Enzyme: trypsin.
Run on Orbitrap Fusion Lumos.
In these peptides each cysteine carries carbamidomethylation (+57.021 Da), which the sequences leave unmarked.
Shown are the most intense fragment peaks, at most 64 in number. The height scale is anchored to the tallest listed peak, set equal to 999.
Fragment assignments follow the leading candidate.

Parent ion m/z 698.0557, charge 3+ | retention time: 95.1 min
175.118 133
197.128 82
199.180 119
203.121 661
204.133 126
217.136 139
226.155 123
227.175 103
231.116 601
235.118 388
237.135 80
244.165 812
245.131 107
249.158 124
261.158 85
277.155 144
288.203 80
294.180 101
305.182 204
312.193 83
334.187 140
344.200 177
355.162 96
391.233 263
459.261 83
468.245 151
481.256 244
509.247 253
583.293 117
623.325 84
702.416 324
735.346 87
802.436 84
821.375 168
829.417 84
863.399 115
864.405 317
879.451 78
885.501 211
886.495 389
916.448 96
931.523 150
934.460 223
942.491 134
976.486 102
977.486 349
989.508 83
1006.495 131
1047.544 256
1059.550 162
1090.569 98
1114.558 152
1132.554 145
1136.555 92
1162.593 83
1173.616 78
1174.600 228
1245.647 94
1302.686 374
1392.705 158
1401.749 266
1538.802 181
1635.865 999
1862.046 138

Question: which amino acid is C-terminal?
Lysine, K.

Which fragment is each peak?
199.180 (internal-IL-CO); 203.121 (a2); 217.136 (internal-MI-CO); 226.155 (y2-H2O); 227.175 (internal-IL); 231.116 (b2); 235.118 (internal-PH); 237.135 (internal-HV); 244.165 (y2); 245.131 (internal-MI); 261.158 (internal-LF); 294.180 (y5-H2O^2); 312.193 (internal-LPT); 334.187 (internal-PHV); 344.200 (b3); 391.233 (y3); 459.261 (internal-PTLF); 702.416 (y6); 931.523 (y16^2); 1174.600 (y10); 1302.686 (y11); 1401.749 (y12); 1538.802 (y13); 1635.865 (y14); 1862.046 (y16)

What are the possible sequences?
1) VMILPHVKDEDLPTLFPK	firm, 99%

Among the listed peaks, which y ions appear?
y2, y3, y6, y10, y11, y12, y13, y14 and y16.

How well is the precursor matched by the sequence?
Taking 698.0552 as the calculated m/z, the error equals +0.7 ppm.

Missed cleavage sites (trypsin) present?
1 found, after K8.

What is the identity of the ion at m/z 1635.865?
The identity of the m/z 1635.865 peak is y14: the last 14 residues (PHVKDEDLPTLFPK), charge 1+.